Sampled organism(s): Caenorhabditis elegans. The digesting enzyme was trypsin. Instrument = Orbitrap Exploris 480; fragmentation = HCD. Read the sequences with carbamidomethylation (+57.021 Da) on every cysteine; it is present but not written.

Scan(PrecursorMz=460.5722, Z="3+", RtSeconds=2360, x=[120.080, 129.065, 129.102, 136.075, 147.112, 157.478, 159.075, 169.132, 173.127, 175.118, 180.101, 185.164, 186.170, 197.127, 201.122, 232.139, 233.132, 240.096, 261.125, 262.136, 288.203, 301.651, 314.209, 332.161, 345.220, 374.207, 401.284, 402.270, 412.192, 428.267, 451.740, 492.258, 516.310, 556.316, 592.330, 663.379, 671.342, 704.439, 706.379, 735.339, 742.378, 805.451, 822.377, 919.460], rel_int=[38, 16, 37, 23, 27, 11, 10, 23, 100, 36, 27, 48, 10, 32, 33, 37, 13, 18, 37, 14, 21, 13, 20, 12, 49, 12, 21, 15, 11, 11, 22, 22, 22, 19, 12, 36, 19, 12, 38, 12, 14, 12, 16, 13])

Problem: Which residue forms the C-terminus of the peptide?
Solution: Arginine, R.

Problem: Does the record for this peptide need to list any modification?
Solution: The answer is yes: oxidation on M4 and oxidation on M9.

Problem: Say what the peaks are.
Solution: y1 +R (175.118) | y2 +G (232.139) | y3 +I (345.220) | y4 +M[Oxidation] (492.258) | y6 +DQ (735.339) | y8 +LA (919.460) | b2 +TV (201.122) | b3 +L (314.209) | y6-CH4SO (671.342) | b5-H2O (556.316) | b7-H2O (742.378) | a2 (173.127) | int M[Oxidation]LA (332.161) | int LM[Oxidation]L (374.207)

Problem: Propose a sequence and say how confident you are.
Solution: TVLM[Oxidation]LADQM[Oxidation]IGR (0.99)

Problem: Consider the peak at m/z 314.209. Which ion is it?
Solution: m/z 314.209 represents b3, namely the first 3 residues (TVL), charge 1+.

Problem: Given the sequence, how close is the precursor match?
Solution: The deviation from the calculated m/z of 460.5722 is -0.1 ppm.

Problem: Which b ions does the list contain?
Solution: b2 and b3.